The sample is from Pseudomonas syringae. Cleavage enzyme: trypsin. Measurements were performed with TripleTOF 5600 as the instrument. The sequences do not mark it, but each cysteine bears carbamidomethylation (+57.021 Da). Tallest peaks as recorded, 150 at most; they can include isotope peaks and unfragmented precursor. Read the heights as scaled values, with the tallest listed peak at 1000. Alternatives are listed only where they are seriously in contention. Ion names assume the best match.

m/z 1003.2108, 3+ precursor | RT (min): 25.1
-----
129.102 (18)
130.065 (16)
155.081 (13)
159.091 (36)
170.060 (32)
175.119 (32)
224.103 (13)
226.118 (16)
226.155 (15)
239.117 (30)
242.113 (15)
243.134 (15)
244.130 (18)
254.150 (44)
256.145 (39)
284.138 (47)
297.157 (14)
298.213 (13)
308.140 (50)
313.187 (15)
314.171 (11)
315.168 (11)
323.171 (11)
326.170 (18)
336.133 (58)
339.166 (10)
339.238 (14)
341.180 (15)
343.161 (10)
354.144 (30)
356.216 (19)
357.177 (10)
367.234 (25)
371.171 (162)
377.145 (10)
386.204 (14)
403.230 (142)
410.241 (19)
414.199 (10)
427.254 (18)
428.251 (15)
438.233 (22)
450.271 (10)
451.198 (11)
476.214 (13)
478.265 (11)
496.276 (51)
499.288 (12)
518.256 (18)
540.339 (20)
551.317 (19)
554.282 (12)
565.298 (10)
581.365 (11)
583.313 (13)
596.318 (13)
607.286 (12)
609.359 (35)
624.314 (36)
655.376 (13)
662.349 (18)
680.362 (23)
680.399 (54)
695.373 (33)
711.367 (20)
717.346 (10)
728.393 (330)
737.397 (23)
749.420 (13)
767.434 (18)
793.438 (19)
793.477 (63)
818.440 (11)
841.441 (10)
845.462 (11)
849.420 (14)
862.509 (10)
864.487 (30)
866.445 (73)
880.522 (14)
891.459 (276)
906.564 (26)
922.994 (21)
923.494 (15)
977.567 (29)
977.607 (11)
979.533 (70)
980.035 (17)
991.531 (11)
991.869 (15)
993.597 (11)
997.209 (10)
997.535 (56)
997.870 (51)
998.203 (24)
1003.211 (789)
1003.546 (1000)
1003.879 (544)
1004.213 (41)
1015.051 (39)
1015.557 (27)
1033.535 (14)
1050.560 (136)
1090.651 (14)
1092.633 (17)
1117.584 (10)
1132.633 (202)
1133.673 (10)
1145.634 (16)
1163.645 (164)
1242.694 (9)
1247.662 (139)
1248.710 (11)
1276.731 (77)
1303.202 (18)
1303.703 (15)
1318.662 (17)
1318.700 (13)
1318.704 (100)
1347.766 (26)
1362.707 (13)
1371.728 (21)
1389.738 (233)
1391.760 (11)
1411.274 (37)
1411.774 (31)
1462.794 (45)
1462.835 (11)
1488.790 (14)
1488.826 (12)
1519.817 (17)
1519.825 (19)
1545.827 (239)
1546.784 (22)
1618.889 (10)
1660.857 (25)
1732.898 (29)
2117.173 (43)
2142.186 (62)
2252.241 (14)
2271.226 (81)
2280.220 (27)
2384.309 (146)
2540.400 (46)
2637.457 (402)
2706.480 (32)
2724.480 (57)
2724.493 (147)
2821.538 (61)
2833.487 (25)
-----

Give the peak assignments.
internal PG (155.081), W immonium (159.091), y_1 (175.119), internal SPG-H2O (224.103), internal SPG (242.113), internal LE (243.134), internal DK (244.130), internal PGV (254.150), a_2 (256.145), b_2 (284.138), internal LAL (298.213), internal ELA (314.171), internal ADK (315.168), internal PLD (326.170), internal PSPG (339.166), internal SPGV (341.180), internal ADGV (343.161), internal LEL (356.216), internal LADG (357.177), internal PGVL (367.234), b_3 (371.171), y_3-NH3 (386.204), y_3 (403.230), internal LELA (427.254), internal ADKL (428.251), internal PSPGV (438.233), internal PGVLE (496.276), y_4 (518.256), internal PSPGVL (551.317), internal PLDLD (554.282), a_6 (596.318), internal PGVLEL (609.359), b_6 (624.314), y_12++ (695.373), y_6-NH3 (711.367), y_6 (728.393), b_7 (737.397), b_8 (866.445), y_7 (891.459), y_17++ (922.994), y_17++ 13C (923.494), b_9 (979.533), precursor-H2O+++ (997.209), precursor-NH3+++ (997.535), precursor-NH3+++ 13C (997.870), precursor-NH3+++ 13C2 (998.203), precursor+++ (1003.211), precursor+++ 13C (1003.546), precursor+++ 13C2 (1003.879), precursor+++ 13C3 (1004.213), y_19++ (1015.051), y_19++ 13C (1015.557), b_10 (1050.560), y_9 (1132.633), b_11-H2O (1145.634), b_11 (1163.645), y_10 (1247.662), b_12 (1276.731), b_25++ (1303.202), b_25++ 13C (1303.703), y_11 (1318.704), b_13 (1347.766), y_12-H2O (1371.728), y_12 (1389.738), y_27++ (1411.274), y_27++ 13C (1411.774), b_14 (1462.794), b_15 (1519.817), y_14 (1545.827), b_16 (1618.889), y_15 (1660.857), b_21 (2117.173), y_20 (2142.186), a_22 (2252.241), y_21 (2271.226), b_22 (2280.220), y_22 (2384.309), y_24 (2540.400), y_25 (2637.457), y_26-H2O (2706.480), y_26 (2724.480), y_27 (2821.538), b_27 (2833.487)

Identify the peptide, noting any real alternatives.
WPSPGVLELALLADGVAADKLYPLDLDR
Probability correct: 99%
Competing matches: none

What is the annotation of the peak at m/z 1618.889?
Identity of m/z 1618.889: b_16 - the first 16 residues (WPSPGVLELALLADGV), charge 1+.

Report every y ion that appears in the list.
y1, y3, y4, y6, y7, y9, y10, y11, y12, y14, y15, y17, y19, y20, y21, y22, y24, y25, y26 and y27.

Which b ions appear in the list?
b2, b3, b6, b7, b8, b9, b10, b11, b12, b13, b14, b15, b16, b21, b22, b25 and b27.

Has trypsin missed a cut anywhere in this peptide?
missed=1; after K20.